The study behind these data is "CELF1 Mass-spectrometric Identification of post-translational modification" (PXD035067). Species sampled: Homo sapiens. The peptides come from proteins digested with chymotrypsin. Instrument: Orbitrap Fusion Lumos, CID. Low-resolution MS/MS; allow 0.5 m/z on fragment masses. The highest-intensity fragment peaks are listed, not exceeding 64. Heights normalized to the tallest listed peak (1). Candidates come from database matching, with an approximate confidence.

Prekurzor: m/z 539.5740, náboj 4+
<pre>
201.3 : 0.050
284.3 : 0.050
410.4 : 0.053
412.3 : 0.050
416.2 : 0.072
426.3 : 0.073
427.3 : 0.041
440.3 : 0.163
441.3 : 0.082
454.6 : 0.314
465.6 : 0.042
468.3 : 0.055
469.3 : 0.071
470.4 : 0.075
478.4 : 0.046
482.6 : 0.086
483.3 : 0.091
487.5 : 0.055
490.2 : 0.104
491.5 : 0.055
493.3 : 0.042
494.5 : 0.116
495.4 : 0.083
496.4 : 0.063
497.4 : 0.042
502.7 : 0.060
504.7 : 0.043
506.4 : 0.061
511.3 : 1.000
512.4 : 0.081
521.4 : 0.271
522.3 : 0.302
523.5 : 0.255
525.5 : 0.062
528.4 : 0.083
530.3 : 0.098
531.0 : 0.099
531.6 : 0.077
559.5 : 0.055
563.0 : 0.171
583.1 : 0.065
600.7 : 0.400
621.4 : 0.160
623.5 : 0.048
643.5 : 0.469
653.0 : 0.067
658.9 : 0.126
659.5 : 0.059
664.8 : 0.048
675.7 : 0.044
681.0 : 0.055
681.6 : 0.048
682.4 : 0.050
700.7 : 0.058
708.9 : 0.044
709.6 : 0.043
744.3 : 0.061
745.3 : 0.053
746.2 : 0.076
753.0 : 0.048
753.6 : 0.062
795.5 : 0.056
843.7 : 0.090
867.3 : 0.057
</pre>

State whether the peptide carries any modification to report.
No, there is none to report.

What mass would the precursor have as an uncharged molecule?
2154.267 Da, where the mass equals 4 times (m/z − 1.00728).

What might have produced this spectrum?
DLKLPVEDKIRIIAQKIY
How sure: secure

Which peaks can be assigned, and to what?
559.5 y9²⁺, 623.5 y10²⁺, 454.6 y11³⁺, 843.7 y14²⁺, 563.0 y14³⁺, 600.7 y15³⁺, 643.5 y16³⁺, 470.4 b4, 795.5 b7, 621.4 b16³⁺, 658.9 b17³⁺, 511.3 b9-H2O²⁺ or b9-NH3²⁺

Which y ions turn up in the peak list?
y9, y10, y11, y14, y15 and y16.